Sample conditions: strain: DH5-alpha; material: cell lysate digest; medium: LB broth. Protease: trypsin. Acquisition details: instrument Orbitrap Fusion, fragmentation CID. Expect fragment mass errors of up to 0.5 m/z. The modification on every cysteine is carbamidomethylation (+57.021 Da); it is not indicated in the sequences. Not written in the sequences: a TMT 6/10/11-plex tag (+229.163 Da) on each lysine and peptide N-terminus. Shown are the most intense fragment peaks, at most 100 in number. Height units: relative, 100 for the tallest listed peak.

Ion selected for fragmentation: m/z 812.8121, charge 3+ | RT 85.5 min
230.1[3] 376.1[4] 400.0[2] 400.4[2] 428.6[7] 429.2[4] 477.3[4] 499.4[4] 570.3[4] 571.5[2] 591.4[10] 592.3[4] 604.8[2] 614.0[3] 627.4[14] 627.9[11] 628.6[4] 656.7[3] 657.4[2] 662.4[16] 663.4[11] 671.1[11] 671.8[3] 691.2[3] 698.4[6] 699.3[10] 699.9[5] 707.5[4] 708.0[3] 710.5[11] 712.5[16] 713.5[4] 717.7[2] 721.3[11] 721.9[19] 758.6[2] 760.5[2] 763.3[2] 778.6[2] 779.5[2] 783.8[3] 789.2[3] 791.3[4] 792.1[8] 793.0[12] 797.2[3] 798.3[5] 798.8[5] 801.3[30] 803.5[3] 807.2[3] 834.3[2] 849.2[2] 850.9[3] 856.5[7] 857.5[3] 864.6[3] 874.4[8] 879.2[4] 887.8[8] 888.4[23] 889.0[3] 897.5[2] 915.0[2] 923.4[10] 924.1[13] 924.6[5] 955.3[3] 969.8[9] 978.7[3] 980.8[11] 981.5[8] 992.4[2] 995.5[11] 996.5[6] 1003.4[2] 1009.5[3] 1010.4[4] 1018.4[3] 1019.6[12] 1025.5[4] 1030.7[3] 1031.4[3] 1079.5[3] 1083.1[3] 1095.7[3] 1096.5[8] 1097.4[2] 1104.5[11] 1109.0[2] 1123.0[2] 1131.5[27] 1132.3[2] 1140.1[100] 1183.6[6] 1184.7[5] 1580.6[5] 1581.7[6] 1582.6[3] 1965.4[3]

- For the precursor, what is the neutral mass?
  Evaluating 3 × (m/z − 1.00728) gives 2435.414 Da.

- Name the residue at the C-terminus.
  It is lysine (K).

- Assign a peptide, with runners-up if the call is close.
  GIVKPWNSTWFANTK
ID confidence: very high
Competing matches: none in contention

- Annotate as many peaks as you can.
  400.4 → b2
477.3 → y2
499.4 → b3
591.4 → y3
627.4 → b7 2+
662.4 → y4
671.1 → b8 2+
712.5 → b9-H2O 2+
721.9 → b9 2+
856.5 → b4
857.5 → b4 iso1
888.4 → b11 2+
923.4 → b12 2+
969.8 → y12 2+
980.8 → b13 2+
995.5 → y6
996.5 → y6 iso1
1031.4 → b14 2+
1096.5 → y7
1097.4 → y7 iso1
1140.1 → b6
1183.6 → y8
1184.7 → y8 iso1